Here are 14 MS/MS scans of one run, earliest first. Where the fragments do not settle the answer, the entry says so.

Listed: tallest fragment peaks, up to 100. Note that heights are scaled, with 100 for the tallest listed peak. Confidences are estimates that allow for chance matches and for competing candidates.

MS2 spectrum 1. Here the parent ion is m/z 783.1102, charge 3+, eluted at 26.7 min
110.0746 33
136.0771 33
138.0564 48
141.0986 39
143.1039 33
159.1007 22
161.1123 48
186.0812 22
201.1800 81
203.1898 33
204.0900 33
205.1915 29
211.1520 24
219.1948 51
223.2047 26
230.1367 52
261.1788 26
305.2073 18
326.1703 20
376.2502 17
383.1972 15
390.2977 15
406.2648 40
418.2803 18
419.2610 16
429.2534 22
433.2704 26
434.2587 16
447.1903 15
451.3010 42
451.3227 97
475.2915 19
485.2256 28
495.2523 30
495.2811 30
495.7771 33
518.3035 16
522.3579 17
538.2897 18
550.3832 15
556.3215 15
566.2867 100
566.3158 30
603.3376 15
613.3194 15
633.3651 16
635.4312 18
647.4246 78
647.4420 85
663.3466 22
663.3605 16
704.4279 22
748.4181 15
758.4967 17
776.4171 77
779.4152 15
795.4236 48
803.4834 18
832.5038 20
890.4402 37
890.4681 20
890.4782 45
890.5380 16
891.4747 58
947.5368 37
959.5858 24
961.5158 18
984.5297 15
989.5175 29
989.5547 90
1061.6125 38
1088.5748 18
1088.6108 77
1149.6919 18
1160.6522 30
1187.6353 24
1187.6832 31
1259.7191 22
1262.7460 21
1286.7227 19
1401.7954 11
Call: [iTRAQ8plex]-TC[Carbamidomethyl]PLNVVVVGGN[Deamidated]GQPVK[iTRAQ8plex] (0.95)
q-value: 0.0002
Matched peaks:
  451.3227 y1
  550.3832 y2
  647.4420 y3
  832.5038 y5
  947.5368 y6
  1160.6522 y9
  1259.7191 y10
  406.2648 b1
  566.2867 b2
  663.3466 b3
  776.4171 b4
  890.4681 b5
  989.5547 b6
  1088.6108 b7
  1187.6832 b8
  1286.7227 b9
  538.2897 a2

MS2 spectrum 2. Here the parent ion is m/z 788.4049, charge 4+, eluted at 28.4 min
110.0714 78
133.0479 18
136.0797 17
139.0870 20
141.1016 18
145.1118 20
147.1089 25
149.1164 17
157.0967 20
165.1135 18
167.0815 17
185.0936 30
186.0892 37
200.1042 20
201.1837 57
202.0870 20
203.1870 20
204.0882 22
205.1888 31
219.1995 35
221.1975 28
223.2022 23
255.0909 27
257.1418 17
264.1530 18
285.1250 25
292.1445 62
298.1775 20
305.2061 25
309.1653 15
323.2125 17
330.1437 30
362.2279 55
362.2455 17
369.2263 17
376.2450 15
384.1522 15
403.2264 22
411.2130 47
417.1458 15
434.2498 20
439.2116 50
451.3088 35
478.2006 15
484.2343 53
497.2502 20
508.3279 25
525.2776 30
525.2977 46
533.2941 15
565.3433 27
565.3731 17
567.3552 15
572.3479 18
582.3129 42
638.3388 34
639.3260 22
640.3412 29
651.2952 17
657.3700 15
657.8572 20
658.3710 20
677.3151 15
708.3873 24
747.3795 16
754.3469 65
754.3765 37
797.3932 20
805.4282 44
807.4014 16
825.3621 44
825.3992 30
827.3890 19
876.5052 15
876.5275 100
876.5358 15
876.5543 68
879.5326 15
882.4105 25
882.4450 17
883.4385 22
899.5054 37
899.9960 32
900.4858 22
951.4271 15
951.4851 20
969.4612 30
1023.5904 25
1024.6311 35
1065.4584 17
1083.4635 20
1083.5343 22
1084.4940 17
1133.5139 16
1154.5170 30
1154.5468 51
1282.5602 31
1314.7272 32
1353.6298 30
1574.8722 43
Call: [iTRAQ8plex]-GYGGN[Deamidated]AGSNAQAPSIADPGHFPTLGGK[iTRAQ8plex] (0.85) / something unlisted (0.15)
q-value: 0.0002
Matched peaks:
  876.5543 y6
  1314.7272 y10
  899.5054 y15(2+)
  362.2279 b1
  525.2977 b2
  582.3129 b3
  754.3765 b5
  825.3992 b6
  882.4105 b7
  969.4612 b8
  1154.5468 b10
  1353.6298 b12
  807.4014 b6-H2O
  298.1775 PSI internal
  439.2116 PGHF internal
  110.0714 immonium H

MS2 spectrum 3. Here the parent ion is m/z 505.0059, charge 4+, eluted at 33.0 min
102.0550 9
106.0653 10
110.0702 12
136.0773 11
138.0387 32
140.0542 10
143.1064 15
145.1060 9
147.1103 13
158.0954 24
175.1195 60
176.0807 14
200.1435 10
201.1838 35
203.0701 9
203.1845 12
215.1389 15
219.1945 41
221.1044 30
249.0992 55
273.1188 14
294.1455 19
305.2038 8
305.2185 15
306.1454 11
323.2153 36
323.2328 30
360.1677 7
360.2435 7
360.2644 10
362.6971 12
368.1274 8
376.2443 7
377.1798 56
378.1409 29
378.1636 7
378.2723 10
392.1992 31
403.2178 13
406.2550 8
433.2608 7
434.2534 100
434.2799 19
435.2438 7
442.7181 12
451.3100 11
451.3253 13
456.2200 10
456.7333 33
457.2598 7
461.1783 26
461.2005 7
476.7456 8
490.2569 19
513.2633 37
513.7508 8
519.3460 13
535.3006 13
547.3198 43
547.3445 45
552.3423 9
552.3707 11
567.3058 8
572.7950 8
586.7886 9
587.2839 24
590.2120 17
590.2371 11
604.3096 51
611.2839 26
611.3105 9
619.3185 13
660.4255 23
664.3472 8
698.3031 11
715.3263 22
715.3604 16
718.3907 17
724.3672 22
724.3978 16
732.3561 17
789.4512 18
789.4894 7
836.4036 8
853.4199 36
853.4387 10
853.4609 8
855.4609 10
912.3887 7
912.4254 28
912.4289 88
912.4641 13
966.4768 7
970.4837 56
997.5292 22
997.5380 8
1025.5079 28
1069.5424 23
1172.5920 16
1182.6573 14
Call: [iTRAQ8plex]-Q[Ammonia-loss]HETELFLQNLSDR (0.55) / something unlisted (0.45)
Matched peaks:
  175.1195 y1
  377.1798 y3
  490.2569 y4
  604.3096 y5
  732.3561 y6
  392.1992 b4(2+)
  912.4289 b5
  1025.5079 b6
  513.2633 b6(2+)
  1172.5920 b7
  586.7886 b7(2+)
  158.0954 y1-NH3
  273.1188 y2-NH3
  587.2839 y5-NH3
  294.1455 y5-NH3(2+)
  715.3263 y6-NH3
  724.3672 y12-NH3(2+)
  535.3006 b2-H2O
  664.3472 b3-H2O
  102.0550 immonium E
  110.0702 immonium H

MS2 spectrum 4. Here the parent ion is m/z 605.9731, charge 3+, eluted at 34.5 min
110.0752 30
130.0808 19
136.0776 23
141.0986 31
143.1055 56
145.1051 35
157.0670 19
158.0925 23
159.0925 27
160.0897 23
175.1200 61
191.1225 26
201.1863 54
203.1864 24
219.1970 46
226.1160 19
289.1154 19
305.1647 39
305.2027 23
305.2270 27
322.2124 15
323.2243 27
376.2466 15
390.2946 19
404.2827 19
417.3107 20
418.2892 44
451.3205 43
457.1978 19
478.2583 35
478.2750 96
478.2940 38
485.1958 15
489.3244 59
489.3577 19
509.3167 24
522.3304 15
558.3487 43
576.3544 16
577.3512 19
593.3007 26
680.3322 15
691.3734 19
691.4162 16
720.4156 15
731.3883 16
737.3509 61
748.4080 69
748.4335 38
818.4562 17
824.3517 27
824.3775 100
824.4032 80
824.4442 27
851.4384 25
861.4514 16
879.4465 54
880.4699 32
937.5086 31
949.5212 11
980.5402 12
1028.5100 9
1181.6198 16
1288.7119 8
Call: [iTRAQ8plex]-LASN[Deamidated]GMLSGSDGVFR (0.90)
Matched peaks:
  175.1200 y1
  478.2750 y4
  593.3007 y5
  680.3322 y6
  737.3509 y7
  824.3775 y8
  418.2892 b1
  489.3244 b2
  576.3544 b3
  691.3734 b4
  748.4080 b5
  879.4465 b6
  158.0925 y1-NH3
  305.1647 y2-NH3
  558.3487 b3-H2O
  731.3883 b5-NH3
  861.4514 b6-H2O
  390.2946 a1
  720.4156 a5

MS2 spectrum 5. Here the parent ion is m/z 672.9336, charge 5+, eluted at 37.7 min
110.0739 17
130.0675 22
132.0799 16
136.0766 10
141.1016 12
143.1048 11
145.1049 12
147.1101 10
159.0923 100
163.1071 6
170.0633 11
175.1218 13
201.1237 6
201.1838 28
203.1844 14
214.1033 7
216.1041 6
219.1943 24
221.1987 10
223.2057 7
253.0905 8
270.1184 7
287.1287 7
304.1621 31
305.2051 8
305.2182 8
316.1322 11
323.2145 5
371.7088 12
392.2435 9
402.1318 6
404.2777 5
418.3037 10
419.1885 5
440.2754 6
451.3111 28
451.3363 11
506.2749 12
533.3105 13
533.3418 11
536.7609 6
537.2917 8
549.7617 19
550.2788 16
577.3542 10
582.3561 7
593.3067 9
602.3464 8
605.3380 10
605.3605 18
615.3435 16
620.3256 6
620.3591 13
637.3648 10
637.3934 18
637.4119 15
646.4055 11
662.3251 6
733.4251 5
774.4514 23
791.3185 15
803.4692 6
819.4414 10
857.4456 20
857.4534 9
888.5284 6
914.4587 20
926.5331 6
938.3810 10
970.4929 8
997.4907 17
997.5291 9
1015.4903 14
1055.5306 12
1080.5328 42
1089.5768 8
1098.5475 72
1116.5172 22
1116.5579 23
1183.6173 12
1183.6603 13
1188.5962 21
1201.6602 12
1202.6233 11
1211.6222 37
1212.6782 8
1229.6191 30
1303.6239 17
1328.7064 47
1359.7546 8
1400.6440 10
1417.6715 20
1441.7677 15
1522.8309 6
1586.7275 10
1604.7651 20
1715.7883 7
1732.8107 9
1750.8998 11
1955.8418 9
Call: [iTRAQ8plex]-SGGVHDGTTIVLWEWNN[Deamidated]GDNQHWK[iTRAQ8plex] isolated at M+1 (0.85) / something unlisted (0.15)
Matched peaks:
  451.3111 y1
  637.3934 y2
  774.4514 y3
  1188.5962 y7
  1303.6239 y8
  1417.6715 y9
  1732.8107 y11
  392.2435 b1
  506.2749 b3
  605.3605 b4
  371.7088 b5(2+)
  857.4456 b6
  914.4587 b7
  1015.4903 b8
  1116.5579 b9
  1229.6191 b10
  1328.7064 b11
  1441.7677 b12
  620.3591 y2-NH3
  1400.6440 y9-NH3
  1586.7275 y10-NH3
  1715.7883 y11-NH3
  997.4907 b8-H2O
  1098.5475 b9-H2O
  1211.6222 b10-H2O
  577.3542 a4
  253.0905 HD internal
  110.0739 immonium H
  159.0923 immonium W

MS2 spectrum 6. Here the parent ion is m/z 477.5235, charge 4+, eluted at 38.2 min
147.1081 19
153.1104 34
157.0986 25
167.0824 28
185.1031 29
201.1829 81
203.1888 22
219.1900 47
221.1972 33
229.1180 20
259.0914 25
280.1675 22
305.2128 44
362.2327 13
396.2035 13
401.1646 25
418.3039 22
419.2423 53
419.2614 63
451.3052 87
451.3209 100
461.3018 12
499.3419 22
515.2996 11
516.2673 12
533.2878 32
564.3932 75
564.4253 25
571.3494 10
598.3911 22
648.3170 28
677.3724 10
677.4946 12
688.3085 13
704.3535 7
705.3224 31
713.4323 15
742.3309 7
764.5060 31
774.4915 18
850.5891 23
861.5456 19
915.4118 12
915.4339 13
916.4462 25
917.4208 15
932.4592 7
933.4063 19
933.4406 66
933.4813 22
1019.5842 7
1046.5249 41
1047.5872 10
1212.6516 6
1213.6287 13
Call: [iTRAQ8plex]-NNN[Deamidated]GLDIPSLLK[iTRAQ8plex] (0.95)
Matched peaks:
  451.3209 y1
  564.3932 y2
  764.5060 y4
  861.5456 y5
  419.2423 b1
  533.2878 b2
  648.3170 b3
  933.4406 b6
  1046.5249 b7
  516.2673 b2-NH3
  688.3085 b4-NH3
  915.4339 b6-H2O

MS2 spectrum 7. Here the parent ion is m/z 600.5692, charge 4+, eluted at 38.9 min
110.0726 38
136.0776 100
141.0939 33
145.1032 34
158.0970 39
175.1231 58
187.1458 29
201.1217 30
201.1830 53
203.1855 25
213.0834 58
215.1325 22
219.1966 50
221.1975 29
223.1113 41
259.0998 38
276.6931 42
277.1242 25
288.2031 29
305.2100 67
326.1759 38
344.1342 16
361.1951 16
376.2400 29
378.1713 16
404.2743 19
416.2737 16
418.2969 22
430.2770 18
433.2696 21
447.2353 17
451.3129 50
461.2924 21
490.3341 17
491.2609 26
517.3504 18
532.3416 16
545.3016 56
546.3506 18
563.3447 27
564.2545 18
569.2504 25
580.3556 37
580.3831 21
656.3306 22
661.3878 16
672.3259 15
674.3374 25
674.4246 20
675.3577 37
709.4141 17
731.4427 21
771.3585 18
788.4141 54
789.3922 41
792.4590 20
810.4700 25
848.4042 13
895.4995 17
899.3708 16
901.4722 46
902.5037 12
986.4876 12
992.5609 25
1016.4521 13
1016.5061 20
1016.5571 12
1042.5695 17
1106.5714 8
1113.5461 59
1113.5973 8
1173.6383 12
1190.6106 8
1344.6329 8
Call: K[iTRAQ8plex]FETLSYLPDLNEEQLR (0.95)
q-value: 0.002
Matched peaks:
  288.2031 y2
  545.3016 y4
  674.3374 y5
  901.4722 y7
  1016.5061 y8
  1113.5461 y9
  580.3831 b2
  709.4141 b3
  810.4700 b4
  1173.6383 b7
  656.3306 y5-H2O
  771.3585 y6-NH3
  563.3447 b2-NH3
  792.4590 b4-H2O
  992.5609 b6-H2O
  569.2504 PDLNE internal
  136.0776 immonium Y
  305.2100 intact tag

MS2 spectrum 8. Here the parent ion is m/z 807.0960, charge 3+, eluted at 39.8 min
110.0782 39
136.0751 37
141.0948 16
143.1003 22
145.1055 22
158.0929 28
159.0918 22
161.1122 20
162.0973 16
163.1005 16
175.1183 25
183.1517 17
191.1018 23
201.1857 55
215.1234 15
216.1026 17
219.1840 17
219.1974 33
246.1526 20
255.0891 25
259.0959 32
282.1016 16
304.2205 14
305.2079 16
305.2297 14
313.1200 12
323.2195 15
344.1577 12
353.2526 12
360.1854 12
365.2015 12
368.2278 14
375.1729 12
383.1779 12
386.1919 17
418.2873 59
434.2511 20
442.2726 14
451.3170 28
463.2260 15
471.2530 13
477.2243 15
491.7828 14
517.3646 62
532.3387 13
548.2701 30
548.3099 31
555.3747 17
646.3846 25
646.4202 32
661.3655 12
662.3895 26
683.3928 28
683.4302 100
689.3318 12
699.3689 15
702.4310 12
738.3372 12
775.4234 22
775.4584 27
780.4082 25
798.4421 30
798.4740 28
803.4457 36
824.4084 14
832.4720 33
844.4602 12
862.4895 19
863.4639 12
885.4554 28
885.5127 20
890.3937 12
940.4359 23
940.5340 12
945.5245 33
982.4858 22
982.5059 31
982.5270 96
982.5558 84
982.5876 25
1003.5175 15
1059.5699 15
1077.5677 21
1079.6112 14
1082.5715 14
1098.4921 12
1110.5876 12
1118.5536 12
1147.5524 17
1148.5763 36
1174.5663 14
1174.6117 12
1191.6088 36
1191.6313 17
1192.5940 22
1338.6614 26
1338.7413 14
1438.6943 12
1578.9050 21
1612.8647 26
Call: [iTRAQ8plex]-LVEESTNNFVPSN[Deamidated]GALGPIR (0.90)
Matched peaks:
  175.1183 y1
  442.2726 y4
  683.4302 y7
  798.4421 y8
  982.5270 y10
  517.3646 b2
  646.4202 b3
  775.4584 b4
  862.4895 b5
  1077.5677 b7
  1191.6088 b8
  1338.6614 b9
  158.0929 y1-NH3
  368.2278 y3-NH3
  844.4602 b5-H2O
  945.5245 b6-H2O
  1059.5699 b7-H2O
  1174.6117 b8-NH3

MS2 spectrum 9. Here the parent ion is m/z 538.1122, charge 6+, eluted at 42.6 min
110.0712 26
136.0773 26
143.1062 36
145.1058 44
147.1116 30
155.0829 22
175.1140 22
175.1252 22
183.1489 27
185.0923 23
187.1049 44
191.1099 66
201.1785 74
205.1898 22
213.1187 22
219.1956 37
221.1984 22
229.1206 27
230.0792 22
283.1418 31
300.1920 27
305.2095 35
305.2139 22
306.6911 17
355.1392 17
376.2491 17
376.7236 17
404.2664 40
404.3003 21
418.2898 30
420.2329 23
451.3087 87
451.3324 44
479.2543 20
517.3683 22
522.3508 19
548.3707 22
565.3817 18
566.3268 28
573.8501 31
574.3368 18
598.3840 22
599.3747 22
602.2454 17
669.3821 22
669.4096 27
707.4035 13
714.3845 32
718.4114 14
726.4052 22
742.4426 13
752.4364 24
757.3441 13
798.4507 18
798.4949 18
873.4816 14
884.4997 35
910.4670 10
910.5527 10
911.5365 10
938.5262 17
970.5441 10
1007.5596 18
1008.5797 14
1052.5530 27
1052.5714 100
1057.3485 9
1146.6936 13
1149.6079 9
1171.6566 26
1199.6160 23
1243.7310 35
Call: [iTRAQ8plex]-LHGGTPANFLDVGGN[Deamidated]ASEGQVVEAFK[iTRAQ8plex] (0.40) / [iTRAQ8plex]-LHGGTPANFLDVGGNASEGQVVEAFK[iTRAQ8plex] isolated at M+1 (0.30) / [iTRAQ8plex]-LHGGTPANFLDVGGNASEGQ[Deamidated]VVEAFK[iTRAQ8plex] (0.10) / something unlisted (0.20)
Deamidation and a 13C precursor both add about 1 Da.
Matched peaks (best match):
  451.3087 y1
  598.3840 y2
  798.4507 y4
  418.2898 b1
  306.6911 b3(2+)
  669.4096 b4
  938.5262 b7
  1052.5714 b8
  714.3845 b11(2+)
  752.4364 b5-H2O
  376.7236 b5-H2O(2+)
  110.0712 immonium H
  305.2095 intact tag

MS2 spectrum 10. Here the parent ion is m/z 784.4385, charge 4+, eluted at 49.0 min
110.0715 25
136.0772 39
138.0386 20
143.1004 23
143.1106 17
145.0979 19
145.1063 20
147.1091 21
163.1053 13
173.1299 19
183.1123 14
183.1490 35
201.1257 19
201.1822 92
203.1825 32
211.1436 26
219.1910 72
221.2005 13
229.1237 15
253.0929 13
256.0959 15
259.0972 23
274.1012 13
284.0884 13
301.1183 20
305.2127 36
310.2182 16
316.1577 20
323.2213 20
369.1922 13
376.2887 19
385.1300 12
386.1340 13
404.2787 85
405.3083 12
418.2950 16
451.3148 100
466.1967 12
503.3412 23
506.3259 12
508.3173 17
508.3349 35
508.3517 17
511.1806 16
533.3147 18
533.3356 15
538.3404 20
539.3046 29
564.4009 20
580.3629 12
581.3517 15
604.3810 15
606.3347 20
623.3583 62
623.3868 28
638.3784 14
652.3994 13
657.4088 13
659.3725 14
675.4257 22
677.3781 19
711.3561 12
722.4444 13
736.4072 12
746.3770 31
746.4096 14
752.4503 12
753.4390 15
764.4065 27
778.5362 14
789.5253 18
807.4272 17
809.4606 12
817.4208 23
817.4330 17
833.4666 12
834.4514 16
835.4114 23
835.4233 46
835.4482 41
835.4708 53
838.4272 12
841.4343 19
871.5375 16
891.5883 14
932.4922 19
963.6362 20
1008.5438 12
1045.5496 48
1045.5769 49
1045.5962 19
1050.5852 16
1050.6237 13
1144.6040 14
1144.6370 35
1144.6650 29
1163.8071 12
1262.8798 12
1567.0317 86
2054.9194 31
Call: [iTRAQ8plex]-VEGSSAPLVLDGQDLSLVSIQVN[Deamidated]GK[iTRAQ8plex] (0.99)
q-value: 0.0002
Matched peaks:
  451.3148 y1
  508.3349 y2
  623.3583 y3
  722.4444 y4
  1050.6237 y7
  404.2787 b1
  533.3147 b2
  677.3781 b4
  764.4065 b5
  835.4482 b6
  932.4922 b7
  1045.5769 b8
  1144.6650 b9
  606.3347 y3-NH3
  833.4666 y5-NH3
  659.3725 b4-H2O
  746.4096 b5-H2O
  817.4330 b6-H2O
  376.2887 a1
  736.4072 a5
  274.1012 EGS internal
  305.2127 intact tag

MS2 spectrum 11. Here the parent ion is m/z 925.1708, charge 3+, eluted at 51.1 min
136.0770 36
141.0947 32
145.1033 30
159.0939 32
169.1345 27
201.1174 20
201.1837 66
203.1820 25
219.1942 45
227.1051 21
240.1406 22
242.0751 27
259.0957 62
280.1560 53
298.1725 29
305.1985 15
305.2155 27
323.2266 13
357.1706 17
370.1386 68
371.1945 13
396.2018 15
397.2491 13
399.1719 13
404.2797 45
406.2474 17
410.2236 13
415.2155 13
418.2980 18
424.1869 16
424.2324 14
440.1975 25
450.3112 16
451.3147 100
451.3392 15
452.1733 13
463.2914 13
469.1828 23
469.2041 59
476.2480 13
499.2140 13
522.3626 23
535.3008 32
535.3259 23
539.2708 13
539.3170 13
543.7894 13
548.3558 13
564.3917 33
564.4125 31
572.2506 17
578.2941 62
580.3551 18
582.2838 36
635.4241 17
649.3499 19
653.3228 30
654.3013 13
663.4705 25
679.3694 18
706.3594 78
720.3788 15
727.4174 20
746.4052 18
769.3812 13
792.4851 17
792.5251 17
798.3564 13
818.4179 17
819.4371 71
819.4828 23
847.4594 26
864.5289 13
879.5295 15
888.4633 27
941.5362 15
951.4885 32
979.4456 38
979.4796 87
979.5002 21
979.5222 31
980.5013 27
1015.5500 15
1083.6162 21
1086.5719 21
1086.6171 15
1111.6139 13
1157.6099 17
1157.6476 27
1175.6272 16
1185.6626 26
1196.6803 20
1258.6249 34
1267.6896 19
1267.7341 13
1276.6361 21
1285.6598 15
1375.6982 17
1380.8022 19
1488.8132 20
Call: [iTRAQ8plex]-TGN[Deamidated]QIC[Carbamidomethyl]PVTVLQDYSEVIK[iTRAQ8plex] (0.75) / [iTRAQ8plex]-TGNQ[Deamidated]IC[Carbamidomethyl]PVTVLQDYSEVIK[iTRAQ8plex] (0.20)
The site of the modification is ambiguous.
Matched peaks (best match):
  451.3147 y1
  564.4125 y2
  663.4705 y3
  792.5251 y4
  879.5295 y5
  1157.6476 y7
  706.3594 b4
  819.4371 b5
  979.4796 b6
  1276.6361 b9
  1375.6982 b10
  1488.8132 b11
  1267.6896 y8-H2O
  1175.6272 y18-H2O(2+)
  1157.6099 b8-H2O
  1258.6249 b9-H2O
  951.4885 a6
  298.1725 PVT internal
  136.0770 immonium Y

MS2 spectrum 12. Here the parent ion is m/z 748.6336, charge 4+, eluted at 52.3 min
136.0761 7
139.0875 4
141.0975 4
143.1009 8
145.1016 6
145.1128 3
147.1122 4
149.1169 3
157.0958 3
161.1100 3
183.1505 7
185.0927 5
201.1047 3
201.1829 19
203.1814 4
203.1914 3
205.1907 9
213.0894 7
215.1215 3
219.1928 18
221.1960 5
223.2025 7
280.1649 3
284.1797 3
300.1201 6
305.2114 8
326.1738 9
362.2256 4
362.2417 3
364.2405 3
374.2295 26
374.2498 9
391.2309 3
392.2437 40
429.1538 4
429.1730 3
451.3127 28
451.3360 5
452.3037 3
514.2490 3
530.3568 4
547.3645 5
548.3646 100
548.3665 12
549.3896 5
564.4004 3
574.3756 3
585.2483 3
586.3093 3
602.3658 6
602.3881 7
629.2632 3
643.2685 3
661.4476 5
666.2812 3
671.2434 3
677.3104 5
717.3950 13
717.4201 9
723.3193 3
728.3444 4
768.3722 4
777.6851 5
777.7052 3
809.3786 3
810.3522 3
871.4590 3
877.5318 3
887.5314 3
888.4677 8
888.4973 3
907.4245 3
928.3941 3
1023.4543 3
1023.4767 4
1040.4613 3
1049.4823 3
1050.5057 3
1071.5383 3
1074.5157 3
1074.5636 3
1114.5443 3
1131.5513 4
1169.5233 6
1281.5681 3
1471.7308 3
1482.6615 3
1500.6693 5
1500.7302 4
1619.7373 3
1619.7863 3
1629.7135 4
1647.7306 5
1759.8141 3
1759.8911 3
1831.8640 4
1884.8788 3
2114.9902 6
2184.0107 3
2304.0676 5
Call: [iTRAQ8plex]-SPIDNGADGIAFFIAAPDSEIPK[iTRAQ8plex], carrying a calcium ion in place of two protons (+37.947 Da) at an undetermined site (0.90)
Matched peaks:
  451.3127 y1
  548.3665 y2
  661.4476 y3
  877.5318 y5
  392.2437 b1
  602.3881 b3
  717.4201 b4
  888.4677 b6
  1169.5233 b9
  1500.6693 b12
  1647.7306 b13
  1831.8640 b15
  2114.9902 b18
  530.3568 y2-H2O
  871.4590 b6-NH3
  1482.6615 b12-H2O
  1629.7135 b13-H2O
  1884.8788 b16-H2O
  2184.0107 b19-H2O
  364.2405 a1
  574.3756 a3
  305.2114 intact tag

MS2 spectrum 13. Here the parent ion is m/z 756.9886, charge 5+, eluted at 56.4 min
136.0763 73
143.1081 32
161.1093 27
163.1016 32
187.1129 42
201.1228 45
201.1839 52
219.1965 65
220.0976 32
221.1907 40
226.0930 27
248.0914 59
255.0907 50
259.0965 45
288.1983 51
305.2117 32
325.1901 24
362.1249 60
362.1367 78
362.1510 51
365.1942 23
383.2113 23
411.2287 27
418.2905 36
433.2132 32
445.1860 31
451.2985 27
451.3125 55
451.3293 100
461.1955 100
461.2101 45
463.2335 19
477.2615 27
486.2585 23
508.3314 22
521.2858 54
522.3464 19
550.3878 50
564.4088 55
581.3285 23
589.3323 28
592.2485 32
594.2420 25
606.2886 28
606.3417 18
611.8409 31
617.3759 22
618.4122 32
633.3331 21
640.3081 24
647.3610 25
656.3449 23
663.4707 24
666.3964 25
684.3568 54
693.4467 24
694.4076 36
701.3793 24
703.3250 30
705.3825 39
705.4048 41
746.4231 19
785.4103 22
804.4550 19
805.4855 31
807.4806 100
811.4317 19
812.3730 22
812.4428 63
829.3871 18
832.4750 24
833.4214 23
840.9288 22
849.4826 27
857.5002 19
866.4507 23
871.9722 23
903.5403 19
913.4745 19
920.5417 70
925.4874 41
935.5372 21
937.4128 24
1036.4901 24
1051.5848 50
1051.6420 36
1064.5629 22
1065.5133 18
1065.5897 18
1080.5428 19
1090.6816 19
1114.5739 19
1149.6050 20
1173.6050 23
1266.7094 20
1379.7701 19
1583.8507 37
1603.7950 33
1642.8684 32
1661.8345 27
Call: [iTRAQ8plex]-TDYQLIDISEDGFVSLLTEN[Deamidated]GNTK[iTRAQ8plex]DDLR (0.20) / [iTRAQ8plex]-TDYQLIDISEDGFVSLLTENGNTK[iTRAQ8plex]DDLR isolated at M+1 (0.10) / something unlisted (0.70)
Deamidation and a 13C precursor both add about 1 Da.
Matched peaks (best match):
  288.1983 y2
  1051.5848 y6
  611.8409 y8(2+)
  840.9288 y12(2+)
  521.2858 b2
  684.3568 b3
  925.4874 b5
  1266.7094 b8
  656.3449 a3
  136.0763 immonium Y
  305.2117 intact tag

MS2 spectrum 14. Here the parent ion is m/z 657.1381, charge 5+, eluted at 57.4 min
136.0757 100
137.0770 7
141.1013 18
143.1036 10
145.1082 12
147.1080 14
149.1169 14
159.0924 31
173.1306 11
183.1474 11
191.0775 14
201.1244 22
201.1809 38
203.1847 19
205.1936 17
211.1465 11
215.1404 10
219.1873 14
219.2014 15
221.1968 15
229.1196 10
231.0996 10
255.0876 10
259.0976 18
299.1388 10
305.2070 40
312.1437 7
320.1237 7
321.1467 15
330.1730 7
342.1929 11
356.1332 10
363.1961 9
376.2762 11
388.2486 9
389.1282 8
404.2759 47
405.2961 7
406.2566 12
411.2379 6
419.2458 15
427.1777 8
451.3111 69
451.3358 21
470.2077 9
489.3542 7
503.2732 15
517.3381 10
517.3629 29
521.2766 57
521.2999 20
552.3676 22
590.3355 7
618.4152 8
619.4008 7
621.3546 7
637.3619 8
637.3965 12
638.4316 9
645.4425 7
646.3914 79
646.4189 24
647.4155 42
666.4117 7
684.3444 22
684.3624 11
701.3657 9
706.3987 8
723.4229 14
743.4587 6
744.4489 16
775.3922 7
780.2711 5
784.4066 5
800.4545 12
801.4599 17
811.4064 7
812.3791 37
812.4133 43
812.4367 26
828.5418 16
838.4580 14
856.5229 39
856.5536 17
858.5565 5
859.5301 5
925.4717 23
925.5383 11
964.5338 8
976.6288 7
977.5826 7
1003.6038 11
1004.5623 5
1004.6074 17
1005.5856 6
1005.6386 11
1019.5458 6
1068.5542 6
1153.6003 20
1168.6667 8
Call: [iTRAQ8plex]-TDYQLIDISEDGFVSLLTEN[Deamidated]GNTK[iTRAQ8plex] (0.90)
Matched peaks:
  451.3111 y1
  552.3676 y2
  666.4117 y3
  723.4229 y4
  838.4580 y5
  1068.5542 y7
  406.2566 b1
  684.3444 b3
  812.4133 b4
  1153.6003 b7
  706.3987 y4-NH3
  503.2732 b2-H2O
  320.1237 DGF internal
  389.1282 SEDG internal
  136.0757 immonium Y
  137.0770 immonium Y 13C

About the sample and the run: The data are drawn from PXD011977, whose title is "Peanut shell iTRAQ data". Sample organism: Arachis hypogaea. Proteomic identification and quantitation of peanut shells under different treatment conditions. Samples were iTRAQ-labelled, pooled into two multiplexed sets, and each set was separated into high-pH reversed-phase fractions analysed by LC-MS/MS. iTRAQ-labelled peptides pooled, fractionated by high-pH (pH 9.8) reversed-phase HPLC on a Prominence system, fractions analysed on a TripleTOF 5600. Sample conditions: run type: fraction series; material: shell; extract: high-pH reversed-phase peptide fraction; itraq channels: mixed treatment conditions. Proteins were subjected to digestion with trypsin. Which instrument? TripleTOF 5600.